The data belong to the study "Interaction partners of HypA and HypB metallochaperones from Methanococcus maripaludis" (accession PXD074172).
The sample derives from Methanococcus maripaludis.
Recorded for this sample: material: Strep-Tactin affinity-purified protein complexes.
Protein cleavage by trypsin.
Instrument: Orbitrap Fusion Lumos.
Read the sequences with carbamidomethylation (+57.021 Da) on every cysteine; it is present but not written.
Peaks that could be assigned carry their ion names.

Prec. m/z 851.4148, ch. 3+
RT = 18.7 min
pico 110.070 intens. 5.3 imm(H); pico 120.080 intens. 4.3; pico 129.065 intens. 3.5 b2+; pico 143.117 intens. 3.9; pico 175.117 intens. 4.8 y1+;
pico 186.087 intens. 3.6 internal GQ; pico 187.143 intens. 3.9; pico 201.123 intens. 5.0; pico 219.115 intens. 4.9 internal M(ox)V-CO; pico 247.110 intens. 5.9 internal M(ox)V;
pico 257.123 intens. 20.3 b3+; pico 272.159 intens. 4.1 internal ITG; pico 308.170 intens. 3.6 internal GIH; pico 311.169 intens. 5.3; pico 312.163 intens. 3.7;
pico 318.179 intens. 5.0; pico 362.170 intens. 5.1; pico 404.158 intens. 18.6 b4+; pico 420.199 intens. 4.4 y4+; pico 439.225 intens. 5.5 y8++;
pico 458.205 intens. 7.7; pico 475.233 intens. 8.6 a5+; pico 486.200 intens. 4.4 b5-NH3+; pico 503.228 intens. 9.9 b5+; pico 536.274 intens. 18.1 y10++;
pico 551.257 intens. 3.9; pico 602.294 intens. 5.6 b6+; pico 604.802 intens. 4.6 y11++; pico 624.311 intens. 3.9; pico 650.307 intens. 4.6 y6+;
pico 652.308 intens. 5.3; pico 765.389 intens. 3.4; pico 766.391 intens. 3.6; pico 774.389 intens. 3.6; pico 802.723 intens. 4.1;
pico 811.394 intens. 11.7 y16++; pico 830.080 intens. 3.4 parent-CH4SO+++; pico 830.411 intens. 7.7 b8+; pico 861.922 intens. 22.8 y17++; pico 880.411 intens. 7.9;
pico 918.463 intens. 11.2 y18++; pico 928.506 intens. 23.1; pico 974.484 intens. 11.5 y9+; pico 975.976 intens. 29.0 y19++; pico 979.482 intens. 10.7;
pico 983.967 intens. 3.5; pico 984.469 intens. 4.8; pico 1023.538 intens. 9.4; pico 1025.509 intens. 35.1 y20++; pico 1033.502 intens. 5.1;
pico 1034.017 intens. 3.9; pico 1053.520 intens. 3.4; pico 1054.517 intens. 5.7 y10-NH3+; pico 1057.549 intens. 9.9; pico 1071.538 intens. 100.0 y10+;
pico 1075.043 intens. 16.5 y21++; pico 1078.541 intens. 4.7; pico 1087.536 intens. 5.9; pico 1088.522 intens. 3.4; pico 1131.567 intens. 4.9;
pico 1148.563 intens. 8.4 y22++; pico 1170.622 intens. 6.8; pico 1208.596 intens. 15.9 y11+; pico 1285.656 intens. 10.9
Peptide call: AGQM(ox)VVDITGGEGIHPPNLMVGGMR
Posterior probability: 99%
PTMs: oxidation on M4
Chemical formula: C107H178N32O34S3
Monoisotopic mass: 2551.2345 Da
Precursor mass error: -4.7 ppm
Backbone bonds with an ion: 15 of 24
Measured neutral mass: 2551.223 Da
Order not shown by the fragments: A1-G2, G10-I14, N18-L19, M20-V21, G22-M24